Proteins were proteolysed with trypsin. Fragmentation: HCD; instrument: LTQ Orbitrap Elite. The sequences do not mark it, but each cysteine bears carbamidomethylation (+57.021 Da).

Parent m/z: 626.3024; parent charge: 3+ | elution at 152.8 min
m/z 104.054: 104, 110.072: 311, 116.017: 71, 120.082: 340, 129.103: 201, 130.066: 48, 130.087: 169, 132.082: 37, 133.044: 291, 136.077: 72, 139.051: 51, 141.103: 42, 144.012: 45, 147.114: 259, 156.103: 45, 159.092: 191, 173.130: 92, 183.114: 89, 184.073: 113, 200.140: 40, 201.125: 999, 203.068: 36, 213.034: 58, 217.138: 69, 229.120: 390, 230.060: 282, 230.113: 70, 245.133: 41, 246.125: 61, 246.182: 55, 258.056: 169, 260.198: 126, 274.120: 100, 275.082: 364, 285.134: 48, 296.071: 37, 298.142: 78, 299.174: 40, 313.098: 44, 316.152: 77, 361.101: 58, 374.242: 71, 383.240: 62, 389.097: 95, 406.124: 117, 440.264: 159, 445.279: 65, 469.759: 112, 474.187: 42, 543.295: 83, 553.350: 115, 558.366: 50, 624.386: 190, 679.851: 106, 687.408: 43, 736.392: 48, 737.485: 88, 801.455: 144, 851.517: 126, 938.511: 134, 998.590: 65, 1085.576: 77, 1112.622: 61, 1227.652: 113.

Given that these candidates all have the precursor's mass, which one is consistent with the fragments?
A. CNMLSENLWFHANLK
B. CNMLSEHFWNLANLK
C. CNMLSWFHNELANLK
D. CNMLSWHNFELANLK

C fits best. The matched b and y ions number 8 for A, 9 for B, 15 for C and 12 for D.

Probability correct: 99%
Marked peaks:
201.125: LS internal
275.082: b2
120.082: immonium F
110.072: immonium H
133.044: a1
147.114: y1
129.103: y1-H2O
159.092: immonium W
258.056: b2-NH3
130.087: y1-NH3
801.455: y7
938.511: y8
260.198: y2
406.124: b3
469.759: y8^2
679.851: y11^2
104.054: immonium M
274.120: SW internal
389.097: b3-NH3
173.130: LS-CO internal
183.114: LS-H2O internal
543.295: y9^2
1085.576: y9
374.242: y3
217.138: ML-CO internal
445.279: y4
246.125: SW-CO internal
558.366: y5
736.392: y12^2
285.134: FH internal
687.408: y6
245.133: ML internal
299.174: LAN internal